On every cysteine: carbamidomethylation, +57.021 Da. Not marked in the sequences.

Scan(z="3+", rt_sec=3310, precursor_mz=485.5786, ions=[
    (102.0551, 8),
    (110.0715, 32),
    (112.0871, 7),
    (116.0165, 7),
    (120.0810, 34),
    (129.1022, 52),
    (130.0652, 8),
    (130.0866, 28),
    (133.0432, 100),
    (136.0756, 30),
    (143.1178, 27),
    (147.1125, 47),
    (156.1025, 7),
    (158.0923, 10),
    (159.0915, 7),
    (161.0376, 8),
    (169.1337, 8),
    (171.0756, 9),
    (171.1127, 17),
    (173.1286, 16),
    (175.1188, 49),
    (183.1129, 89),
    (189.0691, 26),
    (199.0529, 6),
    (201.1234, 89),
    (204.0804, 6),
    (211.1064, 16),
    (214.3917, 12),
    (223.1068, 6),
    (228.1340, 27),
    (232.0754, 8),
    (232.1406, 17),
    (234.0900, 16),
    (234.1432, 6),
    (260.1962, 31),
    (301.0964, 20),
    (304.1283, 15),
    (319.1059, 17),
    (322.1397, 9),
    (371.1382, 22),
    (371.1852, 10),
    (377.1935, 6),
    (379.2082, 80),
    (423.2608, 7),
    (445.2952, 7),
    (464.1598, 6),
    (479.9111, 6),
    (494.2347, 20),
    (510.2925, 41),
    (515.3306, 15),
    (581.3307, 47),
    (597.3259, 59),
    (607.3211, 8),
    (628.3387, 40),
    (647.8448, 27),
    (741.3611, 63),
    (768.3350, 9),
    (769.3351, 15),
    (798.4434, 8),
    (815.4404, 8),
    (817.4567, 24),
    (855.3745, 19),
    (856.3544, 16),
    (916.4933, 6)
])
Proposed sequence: CTGYRPILDGFR
Confidence in the match: 0.99
Modified residues: only the fixed ones
Theoretical neutral mass: 1453.7136 Da
Precursor mass error: +0.2 ppm
Share of listed intensity explained: 36%
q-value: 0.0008
Taxon: Dreissena polymorpha
Order taken from the database: Y4-R5, P6-I7, G10-F11
Peak assignments: 112.0871 (R-NH3 immonium); 120.0810 (F immonium); 133.0432 (a1); 136.0756 (Y immonium); 158.0923 (y1-NH3); 175.1188 (y1); 234.0900 (a2); 301.0964 (b3-H2O); 304.1283 (internal TGY-H2O); 319.1059 (b3); 322.1397 (internal TGY); 377.1935 (internal GYR); 379.2082 (y3); 464.1598 (b4-H2O); 494.2347 (y4); 597.3259 (y10²⁺); 607.3211 (y5); 647.8448 (y11²⁺); 817.4567 (y7)

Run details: The sample was prepared from Dreissena polymorpha. Proteins were proteolysed with trypsin. Data were collected on Q Exactive HF.